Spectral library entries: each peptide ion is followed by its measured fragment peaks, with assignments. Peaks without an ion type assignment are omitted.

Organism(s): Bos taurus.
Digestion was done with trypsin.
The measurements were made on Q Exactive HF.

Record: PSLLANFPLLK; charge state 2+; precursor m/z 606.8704
84.0813 -> 0.17 imm K-NH3
86.0968 -> 1.00 imm L/I
120.0811 -> 0.27 imm F
129.1024 -> 0.19 y1-H2O+
147.1124 -> 0.21 y1+
157.0976 -> 0.39 a2+
167.0812 -> 0.34 b2-H2O+
185.0921 -> 0.49 b2+
260.1977 -> 0.14 y2+
280.1652 -> 0.43 b3-H2O+
298.1750 -> 0.51 b3+
470.3338 -> 0.40 y4+
802.4771 -> 0.50 y7+
915.5678 -> 0.28 y8+
1028.6561 -> 0.16 y9+
1115.6766 -> 0.21 y10+
Chance of being right: 0.99